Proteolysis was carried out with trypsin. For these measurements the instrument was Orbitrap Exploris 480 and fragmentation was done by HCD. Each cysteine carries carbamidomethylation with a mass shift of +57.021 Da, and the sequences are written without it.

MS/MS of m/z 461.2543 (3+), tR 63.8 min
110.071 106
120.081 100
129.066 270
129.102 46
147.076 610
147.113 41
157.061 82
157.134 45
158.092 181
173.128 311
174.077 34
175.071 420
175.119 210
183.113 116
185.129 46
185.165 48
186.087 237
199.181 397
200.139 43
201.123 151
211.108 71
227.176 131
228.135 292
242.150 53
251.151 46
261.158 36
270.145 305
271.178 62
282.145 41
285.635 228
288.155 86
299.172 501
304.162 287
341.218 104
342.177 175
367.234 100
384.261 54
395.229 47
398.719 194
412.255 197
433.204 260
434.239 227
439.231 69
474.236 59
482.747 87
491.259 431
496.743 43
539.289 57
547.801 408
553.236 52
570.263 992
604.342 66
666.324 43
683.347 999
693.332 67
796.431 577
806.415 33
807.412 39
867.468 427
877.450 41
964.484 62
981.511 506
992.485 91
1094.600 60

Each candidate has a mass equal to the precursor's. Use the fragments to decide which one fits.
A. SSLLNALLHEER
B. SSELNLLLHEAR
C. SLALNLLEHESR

Selected: A, SSLLNALLHEER.

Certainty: very strong, 99%
Peak labels: 683.35 = y5; 570.26 = y4; 147.08 = a2; 796.43 = y6; 981.51 = y8; 299.17 = int LNA; 491.26 = y8^2; 867.47 = y7; 175.07 = b2; 547.80 = y9^2; 199.18 = int LL-28; 173.13 = int SL-28; 270.15 = b3-18; 228.14 = int LN; 304.16 = y2; 433.20 = y3; 186.09 = int NA; 285.64 = y4^2; 434.24 = y7^2; 175.12 = y1; 412.26 = int LLNA; 398.72 = y6^2; 158.09 = y1-17; 342.18 = y5^2; 201.12 = int SL; 227.18 = int LL; 183.11 = int SL-18; 110.07 = immonium H; 341.22 = int LLN; 482.75 = y8-17^2; 288.16 = b3; 157.06 = b2-18; 604.34 = y10^2; 964.48 = y8-17; 1094.60 = y9; 539.29 = y9-17^2; 553.24 = y4-17; 185.13 = int AL; 251.15 = int LH; 157.13 = int AL-28; 666.32 = y5-17; 200.14 = int LN-28